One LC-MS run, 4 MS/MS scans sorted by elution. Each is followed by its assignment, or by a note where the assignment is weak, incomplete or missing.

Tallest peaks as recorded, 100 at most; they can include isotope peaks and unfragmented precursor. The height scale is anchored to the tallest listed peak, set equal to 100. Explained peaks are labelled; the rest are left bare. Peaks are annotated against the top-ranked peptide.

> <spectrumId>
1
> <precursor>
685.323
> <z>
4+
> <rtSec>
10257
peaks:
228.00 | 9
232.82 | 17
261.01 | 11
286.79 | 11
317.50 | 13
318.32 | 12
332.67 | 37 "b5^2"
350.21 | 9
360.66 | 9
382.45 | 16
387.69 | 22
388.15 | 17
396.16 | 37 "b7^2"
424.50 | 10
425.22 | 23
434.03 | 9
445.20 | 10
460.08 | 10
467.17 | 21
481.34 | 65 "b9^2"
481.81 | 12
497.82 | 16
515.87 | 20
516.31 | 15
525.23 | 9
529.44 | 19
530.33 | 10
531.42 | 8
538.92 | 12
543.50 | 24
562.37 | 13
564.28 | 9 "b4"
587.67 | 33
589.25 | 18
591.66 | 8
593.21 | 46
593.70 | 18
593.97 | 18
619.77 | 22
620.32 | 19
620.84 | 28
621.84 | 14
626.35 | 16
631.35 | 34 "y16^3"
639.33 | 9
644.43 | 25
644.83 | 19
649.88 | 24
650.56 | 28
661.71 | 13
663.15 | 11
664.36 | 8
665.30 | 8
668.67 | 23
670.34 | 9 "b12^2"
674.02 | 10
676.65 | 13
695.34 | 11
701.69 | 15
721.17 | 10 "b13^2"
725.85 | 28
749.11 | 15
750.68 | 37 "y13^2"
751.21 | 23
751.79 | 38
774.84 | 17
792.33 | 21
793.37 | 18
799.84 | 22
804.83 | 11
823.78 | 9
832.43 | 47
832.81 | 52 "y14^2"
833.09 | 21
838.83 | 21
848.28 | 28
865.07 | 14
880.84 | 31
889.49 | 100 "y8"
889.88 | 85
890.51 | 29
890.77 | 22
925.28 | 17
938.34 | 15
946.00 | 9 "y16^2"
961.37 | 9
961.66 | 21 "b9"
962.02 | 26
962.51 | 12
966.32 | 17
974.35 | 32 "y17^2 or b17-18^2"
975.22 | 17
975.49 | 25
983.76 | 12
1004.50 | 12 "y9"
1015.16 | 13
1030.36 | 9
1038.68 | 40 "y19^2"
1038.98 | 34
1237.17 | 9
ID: FRPYVGAGINYTTFFDN(deam)GFNDHGK (moderate, 80%); FRPYVGAGINYTTFFDNGFN(deam)DHGK (very low, 10%)
The site of the modification is ambiguous.

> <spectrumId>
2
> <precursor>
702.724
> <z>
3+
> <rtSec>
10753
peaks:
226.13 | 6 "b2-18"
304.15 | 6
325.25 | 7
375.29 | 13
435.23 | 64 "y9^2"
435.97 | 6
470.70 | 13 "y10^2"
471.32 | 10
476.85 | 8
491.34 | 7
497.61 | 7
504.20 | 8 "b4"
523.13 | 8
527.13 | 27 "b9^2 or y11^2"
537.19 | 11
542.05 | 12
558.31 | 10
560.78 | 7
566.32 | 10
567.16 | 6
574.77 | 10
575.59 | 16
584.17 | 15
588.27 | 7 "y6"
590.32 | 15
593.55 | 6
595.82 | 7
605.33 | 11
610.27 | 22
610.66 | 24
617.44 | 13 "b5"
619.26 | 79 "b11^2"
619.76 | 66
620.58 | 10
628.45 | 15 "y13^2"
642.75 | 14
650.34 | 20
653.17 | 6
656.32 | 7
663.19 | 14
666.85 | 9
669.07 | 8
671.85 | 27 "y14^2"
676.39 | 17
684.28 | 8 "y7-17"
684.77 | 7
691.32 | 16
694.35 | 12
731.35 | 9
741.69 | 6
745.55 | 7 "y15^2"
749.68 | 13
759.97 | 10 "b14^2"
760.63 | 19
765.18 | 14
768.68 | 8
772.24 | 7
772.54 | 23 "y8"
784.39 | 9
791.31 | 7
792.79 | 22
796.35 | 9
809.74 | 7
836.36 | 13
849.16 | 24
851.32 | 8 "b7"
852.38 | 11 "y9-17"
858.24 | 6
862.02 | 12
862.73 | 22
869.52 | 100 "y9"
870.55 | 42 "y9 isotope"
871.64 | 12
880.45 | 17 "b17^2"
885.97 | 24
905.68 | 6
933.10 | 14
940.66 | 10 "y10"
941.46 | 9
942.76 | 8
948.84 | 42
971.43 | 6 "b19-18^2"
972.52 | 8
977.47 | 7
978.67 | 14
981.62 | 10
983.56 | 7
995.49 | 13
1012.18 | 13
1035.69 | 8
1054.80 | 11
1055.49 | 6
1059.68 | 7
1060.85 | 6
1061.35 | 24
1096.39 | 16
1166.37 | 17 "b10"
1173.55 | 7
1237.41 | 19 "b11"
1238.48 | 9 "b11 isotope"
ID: SRPYLFSN(deam)SLAPAIVAASIK (very low, 35%)

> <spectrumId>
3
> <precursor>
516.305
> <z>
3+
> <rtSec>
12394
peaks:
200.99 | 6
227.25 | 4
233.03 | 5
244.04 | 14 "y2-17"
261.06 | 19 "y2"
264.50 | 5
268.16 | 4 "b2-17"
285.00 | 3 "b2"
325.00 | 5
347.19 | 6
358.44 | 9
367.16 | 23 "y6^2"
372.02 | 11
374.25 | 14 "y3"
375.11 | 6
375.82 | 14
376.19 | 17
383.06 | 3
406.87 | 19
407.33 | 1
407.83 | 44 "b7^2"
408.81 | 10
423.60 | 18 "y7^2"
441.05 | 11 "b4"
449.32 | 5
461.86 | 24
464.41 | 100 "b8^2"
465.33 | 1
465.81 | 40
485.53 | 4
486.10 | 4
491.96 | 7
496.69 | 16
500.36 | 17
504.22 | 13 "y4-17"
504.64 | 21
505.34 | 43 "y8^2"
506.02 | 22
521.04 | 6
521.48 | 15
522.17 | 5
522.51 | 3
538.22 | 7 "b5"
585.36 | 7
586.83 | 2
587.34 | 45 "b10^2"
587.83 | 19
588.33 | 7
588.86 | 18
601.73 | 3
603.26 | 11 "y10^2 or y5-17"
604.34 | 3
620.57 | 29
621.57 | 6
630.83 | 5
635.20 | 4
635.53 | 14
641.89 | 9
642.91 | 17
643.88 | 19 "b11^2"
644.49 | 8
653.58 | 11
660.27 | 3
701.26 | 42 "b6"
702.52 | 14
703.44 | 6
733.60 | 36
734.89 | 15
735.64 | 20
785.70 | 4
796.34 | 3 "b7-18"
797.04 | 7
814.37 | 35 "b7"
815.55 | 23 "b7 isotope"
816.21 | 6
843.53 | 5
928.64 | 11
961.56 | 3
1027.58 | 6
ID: (cam)-QVGVPYIIVFLNK (moderate, 70%)

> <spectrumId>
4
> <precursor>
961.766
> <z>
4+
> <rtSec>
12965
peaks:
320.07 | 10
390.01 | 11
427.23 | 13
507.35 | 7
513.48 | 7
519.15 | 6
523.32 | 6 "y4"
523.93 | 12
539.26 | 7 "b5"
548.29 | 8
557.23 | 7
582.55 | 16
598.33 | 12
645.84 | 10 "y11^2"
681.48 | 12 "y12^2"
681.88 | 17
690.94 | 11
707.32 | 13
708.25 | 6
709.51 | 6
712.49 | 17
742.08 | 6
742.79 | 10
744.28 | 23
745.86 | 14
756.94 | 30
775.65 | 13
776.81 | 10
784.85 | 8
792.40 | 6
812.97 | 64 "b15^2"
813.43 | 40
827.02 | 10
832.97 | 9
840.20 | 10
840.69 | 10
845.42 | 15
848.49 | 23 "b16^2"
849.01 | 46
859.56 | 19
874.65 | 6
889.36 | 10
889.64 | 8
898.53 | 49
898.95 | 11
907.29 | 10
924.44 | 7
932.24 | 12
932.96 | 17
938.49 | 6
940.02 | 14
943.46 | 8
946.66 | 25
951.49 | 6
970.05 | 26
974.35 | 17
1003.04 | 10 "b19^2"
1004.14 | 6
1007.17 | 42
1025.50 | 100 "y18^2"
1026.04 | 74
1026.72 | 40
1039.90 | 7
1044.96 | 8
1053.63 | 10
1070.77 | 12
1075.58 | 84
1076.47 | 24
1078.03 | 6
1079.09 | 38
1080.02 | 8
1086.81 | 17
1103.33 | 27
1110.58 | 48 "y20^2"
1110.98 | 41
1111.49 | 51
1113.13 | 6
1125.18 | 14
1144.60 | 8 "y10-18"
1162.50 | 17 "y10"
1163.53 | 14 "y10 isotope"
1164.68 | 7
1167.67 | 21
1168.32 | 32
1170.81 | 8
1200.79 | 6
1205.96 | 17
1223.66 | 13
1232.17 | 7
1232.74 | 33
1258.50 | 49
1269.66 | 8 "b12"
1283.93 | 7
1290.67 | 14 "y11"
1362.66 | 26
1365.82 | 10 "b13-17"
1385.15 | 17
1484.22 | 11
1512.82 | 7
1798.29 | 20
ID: VINVIN(deam)GKTDTLLEIAVLPLDSYAKPDIEANYQGR (low, 55%); VIN(deam)VINGKTDTLLEIAVLPLDSYAKPDIEANYQGR (very low, 25%); VINVINGKTDTLLEIAVLPLDSYAKPDIEAN(deam)YQGR (very low, 5%)
The site of the modification is ambiguous.

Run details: The sample originates from Escherichia coli. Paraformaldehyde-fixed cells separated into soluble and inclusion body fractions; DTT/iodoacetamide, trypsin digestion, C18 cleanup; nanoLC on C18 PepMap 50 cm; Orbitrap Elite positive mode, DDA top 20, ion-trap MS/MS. The proteins were cleaved with trypsin. Acquired on LTQ Orbitrap Elite. Low-resolution MS/MS; allow 0.5 m/z on fragment masses.